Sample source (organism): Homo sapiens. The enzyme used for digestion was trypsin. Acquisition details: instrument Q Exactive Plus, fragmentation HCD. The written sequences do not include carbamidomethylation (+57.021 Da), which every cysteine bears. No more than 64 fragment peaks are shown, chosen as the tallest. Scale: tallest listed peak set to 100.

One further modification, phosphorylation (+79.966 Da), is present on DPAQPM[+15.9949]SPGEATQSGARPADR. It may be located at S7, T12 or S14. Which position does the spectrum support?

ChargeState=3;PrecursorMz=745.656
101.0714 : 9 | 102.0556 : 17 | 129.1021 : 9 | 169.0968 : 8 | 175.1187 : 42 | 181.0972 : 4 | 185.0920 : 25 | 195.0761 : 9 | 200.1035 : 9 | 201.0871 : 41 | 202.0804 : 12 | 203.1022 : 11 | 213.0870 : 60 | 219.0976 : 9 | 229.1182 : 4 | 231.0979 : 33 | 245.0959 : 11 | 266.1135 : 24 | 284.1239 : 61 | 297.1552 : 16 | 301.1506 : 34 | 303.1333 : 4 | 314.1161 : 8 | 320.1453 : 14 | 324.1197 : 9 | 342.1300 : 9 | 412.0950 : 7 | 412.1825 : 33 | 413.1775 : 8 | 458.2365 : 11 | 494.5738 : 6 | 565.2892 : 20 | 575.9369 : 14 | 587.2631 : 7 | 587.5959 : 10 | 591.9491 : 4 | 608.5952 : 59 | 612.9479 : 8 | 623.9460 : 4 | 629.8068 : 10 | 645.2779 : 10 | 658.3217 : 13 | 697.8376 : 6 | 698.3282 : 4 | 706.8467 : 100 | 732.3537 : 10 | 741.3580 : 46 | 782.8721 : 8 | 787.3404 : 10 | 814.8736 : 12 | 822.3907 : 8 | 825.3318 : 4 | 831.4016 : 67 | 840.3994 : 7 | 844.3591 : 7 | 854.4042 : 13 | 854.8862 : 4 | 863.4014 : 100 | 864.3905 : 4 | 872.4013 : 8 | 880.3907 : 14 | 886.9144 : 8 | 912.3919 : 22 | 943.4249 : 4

There is a fit between y11++ at 565.2892, y13++ at 658.3217 and y14++ at 706.8467 and S7, and none between y11++ at 565.2892, y13++ at 658.3217 and y14++ at 706.8467 and T12. The evidence from y11++ at 565.2892, y13++ at 658.3217 and y14++ at 706.8467 fits S7 and not S14. The site of modification is S7; the peptide is DPAQPM[+15.9949]S[+79.9663]PGEATQSGARPADR.

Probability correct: 0.99
Assignments:
m/z 706.8467: y14++
m/z 863.4014: y17-H3PO4++
m/z 284.1239: b3
m/z 213.0870: b2
m/z 741.3580: y15-H3PO4++
m/z 175.1187: y1
m/z 201.0871: EA internal
m/z 301.1506: ATQ internal
m/z 412.1825: b4
m/z 185.0920: a2
m/z 266.1135: b3-H2O
m/z 912.3919: y17++
m/z 565.2892: y11++
m/z 102.0556: imm E
m/z 297.1552: PAQ internal
m/z 880.3907: y17-CH4SO++
m/z 658.3217: y13++
m/z 814.8736: y16-H3PO4++
m/z 458.2365: y4
m/z 245.0959: PM[+15.9949] internal
m/z 629.8068: y12++
m/z 195.0761: b2-H2O
m/z 101.0714: imm Q
m/z 200.1035: AQ internal
m/z 169.0968: PA internal
m/z 412.0950: PM[+15.9949]S[+79.9663] internal
m/z 697.8376: y14-H2O++
m/z 181.0972: y3++
m/z 698.3282: y14-NH3++